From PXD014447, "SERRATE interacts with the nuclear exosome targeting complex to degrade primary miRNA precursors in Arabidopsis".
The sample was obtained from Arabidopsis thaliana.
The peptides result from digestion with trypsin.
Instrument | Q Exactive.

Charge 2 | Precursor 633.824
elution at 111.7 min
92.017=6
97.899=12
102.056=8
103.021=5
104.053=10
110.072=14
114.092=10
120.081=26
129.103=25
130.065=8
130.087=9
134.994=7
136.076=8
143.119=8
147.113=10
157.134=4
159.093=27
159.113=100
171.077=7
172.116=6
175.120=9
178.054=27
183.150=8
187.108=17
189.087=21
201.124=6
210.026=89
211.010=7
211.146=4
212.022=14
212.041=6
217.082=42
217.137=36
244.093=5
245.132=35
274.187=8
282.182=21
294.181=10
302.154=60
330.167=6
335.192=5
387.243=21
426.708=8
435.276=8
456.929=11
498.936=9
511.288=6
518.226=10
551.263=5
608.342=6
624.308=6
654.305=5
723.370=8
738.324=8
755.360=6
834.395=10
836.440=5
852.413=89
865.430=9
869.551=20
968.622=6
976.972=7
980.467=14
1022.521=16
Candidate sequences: {"MLGIPTGFDSTK": "99%"}
Monoisotopic mass: 1265.6326 Da
Matched intensity: 36%
Bond coverage: 7 of 11
Neutral mass: 1265.633 Da
Order not shown by the fragments: M1-L2, G7-D9, S10-T11
Peak annotations:
92.017=6 ?
97.899=12 ?
102.056=8 ?
103.021=5 ?
104.053=10 Imm-M
110.072=14 ?
114.092=10 ?
120.081=26 Imm-F
129.103=25 y1-H2O
130.065=8 ?
130.087=9 y1-NH3
134.994=7 ?
136.076=8 ?
143.119=8 ?
147.113=10 y1
157.134=4 ?
159.093=27 ?
159.113=100 ?
171.077=7 ?
172.116=6 ?
175.120=9 ?
178.054=27 ?
183.150=8 ?
187.108=17 ?
189.087=21 ?
201.124=6 ?
210.026=89 ?
211.010=7 ?
211.146=4 ?
212.022=14 ?
212.041=6 ?
217.082=42 ?
217.137=36 a2
244.093=5 ?
245.132=35 b2
274.187=8 ?
282.182=21 ?
294.181=10 ?
302.154=60 b3
330.167=6 ?
335.192=5 y3
387.243=21 ?
426.708=8 y8++
435.276=8 ?
456.929=11 ?
498.936=9 ?
511.288=6 ?
518.226=10 int(PTGFD)
551.263=5 ?
608.342=6 ?
624.308=6 ?
654.305=5 y6
723.370=8 ?
738.324=8 y7-NH3
755.360=6 y7
834.395=10 y8-H2O
836.440=5 ?
852.413=89 y8
865.430=9 ?
869.551=20 ?
968.622=6 ?
976.972=7 ?
980.467=14 ?
1022.521=16 y10